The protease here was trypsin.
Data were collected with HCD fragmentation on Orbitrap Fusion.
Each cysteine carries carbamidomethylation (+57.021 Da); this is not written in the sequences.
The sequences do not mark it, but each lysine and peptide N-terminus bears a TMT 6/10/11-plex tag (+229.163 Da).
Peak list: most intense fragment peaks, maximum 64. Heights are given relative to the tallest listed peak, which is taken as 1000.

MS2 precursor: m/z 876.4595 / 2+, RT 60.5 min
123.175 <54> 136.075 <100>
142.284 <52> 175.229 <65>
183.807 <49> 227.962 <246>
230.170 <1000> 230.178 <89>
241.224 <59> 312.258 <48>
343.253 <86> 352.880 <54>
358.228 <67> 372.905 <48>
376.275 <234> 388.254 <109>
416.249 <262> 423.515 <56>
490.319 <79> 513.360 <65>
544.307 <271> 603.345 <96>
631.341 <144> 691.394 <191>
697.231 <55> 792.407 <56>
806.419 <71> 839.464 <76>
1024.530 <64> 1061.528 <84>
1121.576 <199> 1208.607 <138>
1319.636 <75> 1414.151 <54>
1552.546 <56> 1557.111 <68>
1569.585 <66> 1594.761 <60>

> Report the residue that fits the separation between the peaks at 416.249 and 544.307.
The residue mass of glutamine (Q) is 128.059, which matches the gap of 128.058.

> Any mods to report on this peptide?
None to report.

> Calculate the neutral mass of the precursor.
From (m/z − 1.00728) × 2 we get 1750.904 Da.

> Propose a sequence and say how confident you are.
WQSPAFDNSNK
Assignment confidence: 99%

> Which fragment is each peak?
376.28: y1
490.32: y2
691.39: y4
806.42: y5
1024.53: y7
1121.58: y8
1208.61: y9
416.25: b1
544.31: b2
631.34: b3
1061.53: b7
1319.64: y10-NH3
388.25: a1
603.35: a3
230.17: whole tag

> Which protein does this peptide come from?
Inner nuclear membrane protein Man1 (MAN1, Q7JRE4), residues 524 to 534.

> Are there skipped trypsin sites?
Zero.

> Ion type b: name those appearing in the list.
b1, b2, b3 and b7.